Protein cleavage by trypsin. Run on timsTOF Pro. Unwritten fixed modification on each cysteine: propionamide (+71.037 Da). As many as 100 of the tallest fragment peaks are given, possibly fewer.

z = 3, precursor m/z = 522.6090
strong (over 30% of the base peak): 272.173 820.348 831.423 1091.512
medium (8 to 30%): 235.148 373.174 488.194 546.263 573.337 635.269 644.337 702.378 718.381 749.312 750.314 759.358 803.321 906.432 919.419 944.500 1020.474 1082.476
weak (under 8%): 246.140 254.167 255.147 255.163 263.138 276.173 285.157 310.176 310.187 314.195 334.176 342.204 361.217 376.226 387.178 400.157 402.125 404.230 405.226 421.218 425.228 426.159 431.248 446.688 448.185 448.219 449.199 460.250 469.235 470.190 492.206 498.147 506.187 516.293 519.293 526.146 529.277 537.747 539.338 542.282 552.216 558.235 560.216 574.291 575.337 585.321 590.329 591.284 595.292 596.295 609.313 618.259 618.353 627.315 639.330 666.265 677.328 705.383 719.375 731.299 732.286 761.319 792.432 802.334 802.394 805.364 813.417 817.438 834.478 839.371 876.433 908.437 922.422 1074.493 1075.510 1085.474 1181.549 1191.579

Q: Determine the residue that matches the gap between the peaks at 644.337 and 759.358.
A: Delta = 115.021; match: aspartate (D) (residue mass 115.027).

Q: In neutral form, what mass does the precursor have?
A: In daltons, 1564.805, from (m/z − 1.00728) × 3.

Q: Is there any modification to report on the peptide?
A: No modifications to list.

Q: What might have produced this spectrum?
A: LVYVANFDEKDPR 0.99

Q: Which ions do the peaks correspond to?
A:
- y2-NH3, 255.147
- y2, 272.173
- int VAN, 285.157
- int YVA, 334.176
- int DEK, 373.174
- b3, 376.226
- int ANFD, 448.185
- int YVAN, 448.219
- int NFDE, 506.187
- y9-NH3++, 537.747
- y9++, 546.263
- y5-NH3, 627.315
- y5, 644.337
- y11++, 677.328
- y6, 759.358
- y7, 906.432
- y8, 1020.474
- y9-NH3, 1074.493
- y9, 1091.512

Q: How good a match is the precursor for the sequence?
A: Theoretical m/z = 522.6035, thus error = +10.6 ppm.

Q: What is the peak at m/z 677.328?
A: What appears at m/z 677.328 is y11++, namely the last 11 residues (YVANFDEKDPR), charge 2+.

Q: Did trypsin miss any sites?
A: 1, located after K10.

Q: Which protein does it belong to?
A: Rab GDP dissociation inhibitor beta (GDI2, P50395), residues 144 to 156.